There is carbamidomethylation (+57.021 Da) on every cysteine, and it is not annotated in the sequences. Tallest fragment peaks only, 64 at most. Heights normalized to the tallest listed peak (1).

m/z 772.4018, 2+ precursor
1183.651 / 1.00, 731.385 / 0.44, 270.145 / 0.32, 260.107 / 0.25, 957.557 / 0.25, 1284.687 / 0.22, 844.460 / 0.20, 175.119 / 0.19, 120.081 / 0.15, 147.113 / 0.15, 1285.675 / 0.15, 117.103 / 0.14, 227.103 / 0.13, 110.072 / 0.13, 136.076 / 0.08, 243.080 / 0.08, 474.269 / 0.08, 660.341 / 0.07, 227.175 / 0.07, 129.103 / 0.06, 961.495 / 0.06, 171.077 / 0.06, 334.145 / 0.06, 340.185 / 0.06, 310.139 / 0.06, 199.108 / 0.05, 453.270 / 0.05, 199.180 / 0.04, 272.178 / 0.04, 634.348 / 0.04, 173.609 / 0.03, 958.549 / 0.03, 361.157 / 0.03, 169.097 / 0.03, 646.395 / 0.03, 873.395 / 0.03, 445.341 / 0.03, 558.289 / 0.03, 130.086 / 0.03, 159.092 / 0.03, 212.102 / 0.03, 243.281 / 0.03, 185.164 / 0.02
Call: VCTPELIAWALDR
Match confidence: 0.99
Mods: only the fixed ones; Organism: Trypanosoma brucei
Peak labels:
1183.651 / 1.00 <y10>, 731.385 / 0.44 <y6>, 270.145 / 0.32 <unassigned>, 260.107 / 0.25 <b2>, 957.557 / 0.25 <y8>, 1284.687 / 0.22 <y11>, 844.460 / 0.20 <y7>, 175.119 / 0.19 <y1>, 120.081 / 0.15 <unassigned>, 147.113 / 0.15 <unassigned>, 1285.675 / 0.15 <unassigned>, 117.103 / 0.14 <unassigned>, 227.103 / 0.13 <int. PE>, 110.072 / 0.13 <unassigned>, 136.076 / 0.08 <unassigned>, 243.080 / 0.08 <unassigned>, 474.269 / 0.08 <y4>, 660.341 / 0.07 <y5>, 227.175 / 0.07 <int. LI>, 129.103 / 0.06 <unassigned>, 961.495 / 0.06 <unassigned>, 171.077 / 0.06 <unassigned>, 334.145 / 0.06 <unassigned>, 340.185 / 0.06 <int. PEL>, 310.139 / 0.06 <unassigned>, 199.108 / 0.05 <int. TP>, 453.270 / 0.05 <int. PELI>, 199.180 / 0.04 <int. LI-CO>, 272.178 / 0.04 <unassigned>, 634.348 / 0.04 <y11-NH3 2+>, 173.609 / 0.03 <unassigned>, 958.549 / 0.03 <unassigned>, 361.157 / 0.03 <b3>, 169.097 / 0.03 <unassigned>, 646.395 / 0.03 <unassigned>, 873.395 / 0.03 <unassigned>, 445.341 / 0.03 <unassigned>, 558.289 / 0.03 <unassigned>, 130.086 / 0.03 <unassigned>, 159.092 / 0.03 <imm W>, 212.102 / 0.03 <unassigned>, 243.281 / 0.03 <unassigned>, 185.164 / 0.02 <unassigned>

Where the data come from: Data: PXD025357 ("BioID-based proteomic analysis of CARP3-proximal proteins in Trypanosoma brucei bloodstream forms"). This sample is of Trypanosoma brucei origin. Sample details: material: cells; time: bloodstream form. Peptides were produced with trypsin as the protease. These spectra were measured on Q Exactive. Fragment m/z values are singly charged equivalents where a charge could be assigned, and as recorded otherwise.